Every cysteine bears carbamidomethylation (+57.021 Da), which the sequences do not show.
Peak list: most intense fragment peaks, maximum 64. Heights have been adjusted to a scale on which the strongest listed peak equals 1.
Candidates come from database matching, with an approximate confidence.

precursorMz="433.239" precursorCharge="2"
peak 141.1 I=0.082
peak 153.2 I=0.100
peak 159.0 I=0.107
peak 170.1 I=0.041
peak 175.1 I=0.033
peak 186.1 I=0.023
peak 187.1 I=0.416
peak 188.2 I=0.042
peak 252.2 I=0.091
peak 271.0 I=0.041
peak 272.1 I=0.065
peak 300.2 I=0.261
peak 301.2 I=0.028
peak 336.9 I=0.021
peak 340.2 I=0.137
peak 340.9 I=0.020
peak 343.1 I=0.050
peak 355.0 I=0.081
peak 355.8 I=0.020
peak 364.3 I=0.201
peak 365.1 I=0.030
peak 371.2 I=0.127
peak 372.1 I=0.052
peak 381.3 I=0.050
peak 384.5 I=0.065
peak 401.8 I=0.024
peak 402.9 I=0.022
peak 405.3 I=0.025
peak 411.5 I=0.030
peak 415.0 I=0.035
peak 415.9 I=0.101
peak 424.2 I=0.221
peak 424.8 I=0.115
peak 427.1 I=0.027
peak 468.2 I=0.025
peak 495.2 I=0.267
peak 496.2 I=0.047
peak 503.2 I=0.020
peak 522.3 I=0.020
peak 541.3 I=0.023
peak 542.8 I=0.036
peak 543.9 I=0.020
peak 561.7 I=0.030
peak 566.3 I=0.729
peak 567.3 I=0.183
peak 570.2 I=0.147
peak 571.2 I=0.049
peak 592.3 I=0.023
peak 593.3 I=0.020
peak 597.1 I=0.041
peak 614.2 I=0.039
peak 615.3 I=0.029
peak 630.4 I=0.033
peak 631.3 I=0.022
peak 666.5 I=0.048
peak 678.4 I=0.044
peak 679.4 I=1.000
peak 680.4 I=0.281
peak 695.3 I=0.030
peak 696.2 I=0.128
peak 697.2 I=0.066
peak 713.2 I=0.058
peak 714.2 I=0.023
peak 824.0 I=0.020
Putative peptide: GELANEVK(+6.02) (very strong)
Monoisotopic mass: 864.4648 Da
Explained intensity: 70%
Bond coverage: 6 of 7
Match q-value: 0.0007
Taxon: Mus musculus
Neutral mass: 864.463 Da
Order taken from the database: G1-E2
Identified fragments:
153.2 → y1
159.0 → a2
187.1 → b2
252.2 → y2
272.1 → a3
300.2 → b3
340.2 → y6^2+
364.3 → y3-NH3
365.1 → y3-NH3 isotope
371.2 → b4
381.3 → y3
424.2 → precursor-H2O^2+
468.2 → b5-NH3
495.2 → y4
496.2 → y4 isotope
566.3 → y5
567.3 → y5 isotope
679.4 → y6
680.4 → y6 isotope
695.3 → b7-H2O

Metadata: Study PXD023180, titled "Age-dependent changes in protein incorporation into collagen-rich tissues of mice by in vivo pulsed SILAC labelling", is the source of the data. In terms of species, the sample is from Mus musculus. Male mice were fed a heavy-lysine SILAC diet for 3-week pulses at different ages (weaning to 7 weeks, with or without a 3-week light chase; 12–15 weeks; 42–45 weeks). The study measured new protein incorporation into cartilage, bone, skin and plasma to follow proteome turnover during skeletal growth and ageing. The proteins had been digested by trypsin. Fragmentation technique: CID. Fragment tolerance: 0.5 m/z.